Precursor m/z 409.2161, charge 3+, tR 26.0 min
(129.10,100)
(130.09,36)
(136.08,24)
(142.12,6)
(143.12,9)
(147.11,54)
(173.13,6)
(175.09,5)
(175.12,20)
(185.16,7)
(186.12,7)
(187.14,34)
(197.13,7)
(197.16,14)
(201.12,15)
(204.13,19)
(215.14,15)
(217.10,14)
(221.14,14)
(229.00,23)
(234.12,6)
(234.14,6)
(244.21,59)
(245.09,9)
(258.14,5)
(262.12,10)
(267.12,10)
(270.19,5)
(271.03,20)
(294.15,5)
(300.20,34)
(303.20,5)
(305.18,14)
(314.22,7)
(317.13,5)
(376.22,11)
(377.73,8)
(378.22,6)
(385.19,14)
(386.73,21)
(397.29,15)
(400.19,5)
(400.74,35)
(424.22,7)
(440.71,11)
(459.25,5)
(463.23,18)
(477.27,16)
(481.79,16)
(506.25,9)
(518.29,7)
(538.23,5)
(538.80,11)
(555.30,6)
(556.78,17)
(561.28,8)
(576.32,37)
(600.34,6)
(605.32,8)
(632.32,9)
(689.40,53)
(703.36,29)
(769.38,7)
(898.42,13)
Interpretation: ITIEHAHGGYK
ID confidence: almost certain
Modified residues: none; Formula: C55H84N16O16; Theoretical neutral mass: 1224.6251 Da; Intensity explained: 39%; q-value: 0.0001; Organism: Entamoeba histolytica; Observed mass: 1224.626 Da; Stretches of unproven order: G8-Y10
Peak labels:
129.10	y1-H2O
130.09	y1-NH3
136.08	imm. Y
147.11	y1
187.14	a2
197.13	b2-H2O
215.14	b2
385.19	y7 2+
424.22	y4
440.71	y8-H2O 2+
506.25	y9 2+
556.78	y10 2+
561.28	y5
576.32	b5-H2O
632.32	y6
769.38	y7
898.42	y8

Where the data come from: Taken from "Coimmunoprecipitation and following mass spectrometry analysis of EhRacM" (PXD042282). Source organism: Entamoeba histolytica HM-1:IMSS. Sample conditions: strain: HM-1:IMSS; material: trophozoites; genotype: empty vector (pEhEx-HA mock); treatment: DSP crosslinking; medium: BIS medium; extract: anti-HA co-immunoprecipitation eluate. Proteolysis: trypsin. Acquisition instrument: Orbitrap Fusion Lumos.